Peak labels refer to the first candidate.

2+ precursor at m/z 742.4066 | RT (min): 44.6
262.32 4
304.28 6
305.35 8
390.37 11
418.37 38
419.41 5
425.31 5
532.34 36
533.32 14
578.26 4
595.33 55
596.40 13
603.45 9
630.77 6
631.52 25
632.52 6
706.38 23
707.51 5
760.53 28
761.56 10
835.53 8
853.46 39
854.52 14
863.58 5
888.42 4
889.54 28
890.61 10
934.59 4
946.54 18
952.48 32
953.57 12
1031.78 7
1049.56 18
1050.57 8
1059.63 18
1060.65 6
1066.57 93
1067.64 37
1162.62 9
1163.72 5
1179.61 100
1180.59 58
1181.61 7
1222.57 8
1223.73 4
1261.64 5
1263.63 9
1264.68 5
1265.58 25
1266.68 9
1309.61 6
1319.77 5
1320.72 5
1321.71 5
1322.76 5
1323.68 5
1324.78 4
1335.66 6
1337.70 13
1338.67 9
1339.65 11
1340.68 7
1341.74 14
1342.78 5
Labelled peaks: y2 +SR 262.32 | y3 +Y 425.31 | y5 +GL 595.33 | y7 +EE 853.46 | y8 +V 952.48 | y9 +N 1066.57 | b1 +[+304.2054]-L 418.37 | b2 +N 532.34 | b3 +V 631.52 | b4 +E 760.53 | b5 +E 889.54 | b6 +G 946.54 | b7 +L 1059.63 | b8 +Y 1222.57 | b9 +S 1309.61 | y5-NH3 578.26 | y6-H2O 706.38 | y7-H2O 835.53 | y8-H2O 934.59 | y9-NH3 1049.56 | a1 390.37 | a3 603.45 | b1 iso1 419.41 | b2 iso1 533.32 | y5 iso1 596.40 | b3 iso1 632.52 | y6-H2O iso1 707.51 | b4 iso1 761.56 | y7 iso1 854.52 | b5 iso1 890.61 | y8 iso1 953.57 | y9-NH3 iso1 1050.57 | b7 iso1 1060.65 | y9 iso1 1067.64 | b8 iso1 1223.73
First choice: [+304.2054]-LNVEEGLYSR
Match confidence: very strong
Mods: an iTRAQ 8-plex tag on the N-terminus | Theoretical neutral mass: 1482.7985 Da | Precursor error: +0.1 ppm | Intensity explained: 65% | Backbone bonds with an ion: 9 of 9 | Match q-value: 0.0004 | Protein: Glycosyltransferase 8 domain-containing protein 1 (Glt8d1, Q6AYF6) | Residues whose order the peaks leave open: none

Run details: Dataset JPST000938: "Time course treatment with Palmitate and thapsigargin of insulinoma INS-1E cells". Species sampled: Rattus rattus. Experimental condition: material: INS-1E insulinoma cells; strain: INS-1E. Protease used: trypsin. These are CID spectra acquired on LTQ Orbitrap Velos. Fragment tolerance: 0.5 m/z.